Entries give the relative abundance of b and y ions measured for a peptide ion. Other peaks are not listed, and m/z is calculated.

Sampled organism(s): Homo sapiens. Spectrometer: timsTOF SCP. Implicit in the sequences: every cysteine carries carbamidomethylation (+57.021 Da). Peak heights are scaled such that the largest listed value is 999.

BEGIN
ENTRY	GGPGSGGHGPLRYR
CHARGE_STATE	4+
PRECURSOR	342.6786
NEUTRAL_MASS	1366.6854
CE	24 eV
338.182 434 y2
352.714 452 y5^2
381.224 999 y6^2
449.754 365 y7^2
478.265 625 y8^2
506.775 652 y9^2
550.291 504 y10^2
578.802 599 y11^2
704.420 434 y5
761.442 739 y6
END

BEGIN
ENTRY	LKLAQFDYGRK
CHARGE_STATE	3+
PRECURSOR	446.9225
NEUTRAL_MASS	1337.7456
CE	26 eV
242.186 195 b2
262.153 374 y4^2
303.214 189 y2
319.666 195 y5^2
355.270 199 b3
360.235 446 y3
393.201 332 y6^2
457.230 280 y7^2
492.749 182 y8^2
523.299 999 y4
549.291 618 y9^2
554.366 205 b5
613.338 267 y10^2
638.326 937 y5
701.434 114 b6
785.394 351 y6
816.461 117 b7
913.453 101 y7
984.490 137 y8
1097.574 91 y9
END

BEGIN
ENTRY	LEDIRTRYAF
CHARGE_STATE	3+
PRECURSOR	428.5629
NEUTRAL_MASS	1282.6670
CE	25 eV
407.222 624 y6^2
463.764 999 y7^2
521.277 884 y8^2
556.288 442 y4
585.799 615 y9^2
657.336 615 y5
END

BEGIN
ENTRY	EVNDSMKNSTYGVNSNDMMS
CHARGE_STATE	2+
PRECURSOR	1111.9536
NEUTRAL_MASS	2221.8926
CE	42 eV
458.188 999 b4
545.220 419 b5
597.201 338 y5
798.276 612 y7
918.399 951 b8
954.366 612 y9
1005.431 516 b9
1117.429 596 y10
1269.542 177 b11
END

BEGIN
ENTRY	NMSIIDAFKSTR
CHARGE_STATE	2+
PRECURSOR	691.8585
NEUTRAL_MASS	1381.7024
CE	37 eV
246.091 796 b2
276.167 428 y2
333.123 999 b3
363.199 330 y3
446.207 639 b4
491.294 413 y4
638.362 526 y5
674.318 278 b6
709.399 774 y6
745.355 586 b7
824.426 285 y7
892.423 443 b8
937.510 683 y8
1050.594 579 y9
1137.626 308 y10
END

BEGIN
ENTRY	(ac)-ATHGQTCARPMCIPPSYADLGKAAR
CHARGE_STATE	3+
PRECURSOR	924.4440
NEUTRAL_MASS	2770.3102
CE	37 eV
352.162 125 b3
482.764 567 y9^2
502.310 500 y5
513.233 692 b9^2
537.242 845 b5
574.807 999 y11^2
615.394 596 y6
623.333 682 y12^2
638.289 605 b6
707.295 739 b12^2
730.421 192 y7
763.837 682 b13^2
951.987 375 y17^2
987.506 960 y18^2
1051.553 490 y10
1118.045 288 y20^2
1210.585 817 y22^2
1245.659 86 y12
1413.582 240 b12
END

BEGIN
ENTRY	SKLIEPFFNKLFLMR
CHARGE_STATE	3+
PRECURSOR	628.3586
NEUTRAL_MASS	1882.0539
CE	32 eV
216.134 602 b2
329.218 455 b3
334.703 279 b6^2
340.202 228 y5^2
419.243 478 y3
442.302 500 b4
461.271 441 y7^2
566.312 999 y4
571.345 353 b5
608.339 404 y9^2
656.865 404 y10^2
659.382 448 b11^2
668.398 272 b6
679.396 463 y5
721.387 316 y11^2
777.929 330 y12^2
789.458 551 b13^2
807.491 147 y6
815.466 176 b7
834.471 184 y13^2
921.534 478 y7
962.535 455 b8
1068.602 162 y8
1215.671 264 y9
END

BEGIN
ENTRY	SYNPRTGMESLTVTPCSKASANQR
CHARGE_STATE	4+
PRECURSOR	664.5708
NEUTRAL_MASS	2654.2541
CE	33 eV
251.103 591 b2
303.178 741 y2
365.146 666 b3
488.258 730 y4
518.729 999 b9^2
559.772 859 y10^2
575.290 666 y5
610.296 644 y11^2
646.327 741 y6
710.354 451 y13^2
766.896 193 y14^2
774.422 398 y7
861.454 365 y8
874.933 301 y16^2
1021.484 226 y9
1118.537 698 y10
END

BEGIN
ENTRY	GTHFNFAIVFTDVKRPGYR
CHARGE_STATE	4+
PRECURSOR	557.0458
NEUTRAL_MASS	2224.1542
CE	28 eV
352.661 305 b6^2
388.180 326 b7^2
388.730 305 y6^2
438.264 134 y7^2
443.204 209 b4
444.722 226 b8^2
492.257 196 y4
495.778 100 y8^2
546.301 999 y9^2
557.247 330 b5
619.836 677 y10^2
648.358 42 y5
669.370 322 y11^2
704.315 309 b6
725.912 192 y12^2
775.352 272 b7
888.436 422 b8
987.505 138 b9
END

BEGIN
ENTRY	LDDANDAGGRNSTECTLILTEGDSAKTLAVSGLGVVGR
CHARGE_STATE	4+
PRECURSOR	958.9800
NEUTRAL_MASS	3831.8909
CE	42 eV
232.140 696 y2
331.209 505 y3
344.145 382 b3
415.182 898 b4
422.256 618 y9^2
430.277 236 y4
457.775 954 y10^2
487.299 606 y5
529.225 449 b5
564.840 719 y12^2
600.383 494 y6
644.252 427 b6
644.282 786 b13^2
657.404 898 y7
708.803 999 b14^2
715.289 517 b7
744.436 595 y8
765.436 685 y16^2
772.311 281 b8
793.947 471 y17^2
839.342 539 b16^2
858.468 449 y18^2
895.884 954 b17^2
908.992 864 y19^2
914.542 101 y10
965.534 887 y20^2
1022.076 685 y21^2
1128.674 225 y12
1129.142 539 y23^2
END

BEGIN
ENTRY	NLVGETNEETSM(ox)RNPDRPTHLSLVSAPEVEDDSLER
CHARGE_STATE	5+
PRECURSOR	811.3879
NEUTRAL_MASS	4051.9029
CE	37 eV
228.134 404 b2
327.203 196 b3
417.246 96 y3
481.725 328 y8^2
504.278 144 y4
594.773 999 y10^2
614.314 124 b6
619.305 188 y5
630.291 256 y11^2
723.341 120 y13^2
734.332 352 y6
863.374 144 y7
962.443 116 y8
1091.485 320 y9
1304.625 96 b23^2
END

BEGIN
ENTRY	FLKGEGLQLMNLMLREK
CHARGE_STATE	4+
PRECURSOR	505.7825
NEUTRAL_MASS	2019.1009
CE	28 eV
276.155 594 y2
316.674 999 b6^2
389.255 170 b3
432.257 782 y3
446.276 716 b4
452.258 396 y7^2
517.778 980 y8^2
545.341 85 y4
632.340 547 b6
638.349 519 y10^2
676.381 735 y5
745.424 226 b7
789.465 519 y6
903.508 368 y7
1034.549 311 y8
END